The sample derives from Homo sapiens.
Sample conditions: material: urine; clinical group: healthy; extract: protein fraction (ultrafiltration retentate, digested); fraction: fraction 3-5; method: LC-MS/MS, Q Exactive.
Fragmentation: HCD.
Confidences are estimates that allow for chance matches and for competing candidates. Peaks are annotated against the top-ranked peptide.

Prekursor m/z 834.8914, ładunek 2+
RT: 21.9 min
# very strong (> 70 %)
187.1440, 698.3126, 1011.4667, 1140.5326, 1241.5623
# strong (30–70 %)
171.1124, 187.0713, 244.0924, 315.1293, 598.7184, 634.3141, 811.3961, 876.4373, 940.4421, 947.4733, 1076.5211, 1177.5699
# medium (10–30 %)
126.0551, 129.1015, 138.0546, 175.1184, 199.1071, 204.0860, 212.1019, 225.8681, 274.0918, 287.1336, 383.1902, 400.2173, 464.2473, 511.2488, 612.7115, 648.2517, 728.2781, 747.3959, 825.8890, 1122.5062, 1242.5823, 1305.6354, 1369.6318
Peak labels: y1+ = 175.1184, y4+ = 464.2473, y6+ = 698.3126, y7+ = 811.3961, y8+ = 940.4421, y9+ = 1011.4667, y10+ = 1140.5326, y11+ = 1241.5623, y13+ = 1369.6318, b2+ = 171.1124, y6-CH4SO+ = 634.3141, y7-CH4SO+ = 747.3959, y8-CH4SO+ = 876.4373, y9-CH4SO+ = 947.4733, y10-CH4SO+ = 1076.5211, y10-H2O+ = 1122.5062, y11-CH4SO+ = 1177.5699, b6-H2O+ = 511.2488, b13-CH4SO+ = 1242.5823, prec-H2O++ = 825.8890, int. GE = 187.0713, int. GEG = 244.0924, int. GEGA = 315.1293
Rank 1: LGEGATEAEISM(+15.99)TSTR - 0.99
PTMs: oxidation on M12
Calculated mass: 1667.7672 Da
Precursor error: +0.6 ppm
Bond coverage: 10 of 15
From protein: Protein AMBP (AMBP, P02760)
Organism: Homo sapiens
Residues the ladder does not order: L1-G2, G4-A5, S11-M12, T13-T15